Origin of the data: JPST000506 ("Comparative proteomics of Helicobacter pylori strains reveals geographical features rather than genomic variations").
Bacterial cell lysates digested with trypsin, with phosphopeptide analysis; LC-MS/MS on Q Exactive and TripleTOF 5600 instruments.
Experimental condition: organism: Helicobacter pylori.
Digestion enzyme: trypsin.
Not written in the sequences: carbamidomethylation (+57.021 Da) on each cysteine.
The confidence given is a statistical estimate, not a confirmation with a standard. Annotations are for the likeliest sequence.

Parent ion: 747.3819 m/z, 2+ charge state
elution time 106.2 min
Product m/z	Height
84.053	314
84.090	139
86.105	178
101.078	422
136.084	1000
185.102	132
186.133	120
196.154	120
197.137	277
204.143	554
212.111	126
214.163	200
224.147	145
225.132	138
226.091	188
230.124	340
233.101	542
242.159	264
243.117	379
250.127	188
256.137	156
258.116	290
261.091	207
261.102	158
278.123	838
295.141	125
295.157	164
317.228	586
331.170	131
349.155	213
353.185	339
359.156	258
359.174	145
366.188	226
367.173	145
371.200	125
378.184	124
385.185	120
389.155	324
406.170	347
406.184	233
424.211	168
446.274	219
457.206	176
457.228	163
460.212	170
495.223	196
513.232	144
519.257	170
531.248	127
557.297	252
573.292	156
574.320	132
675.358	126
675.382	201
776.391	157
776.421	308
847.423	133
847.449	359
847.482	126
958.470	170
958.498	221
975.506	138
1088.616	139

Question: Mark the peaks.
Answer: 847.449 (y8), 406.170 (b3), 776.421 (y7), 557.297 (y5-NH3), 261.091 (b2-NH3), 519.257 (b4), 958.470 (y9-NH3), 1088.616 (y10), 975.506 (y9), 574.320 (y5), 675.358 (y6), 378.184 (a3)

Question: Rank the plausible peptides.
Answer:
* YNQLQATTQELGK 99%

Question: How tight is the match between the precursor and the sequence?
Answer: The calculated m/z equals 747.3834; accordingly, the error equals -2.0 ppm.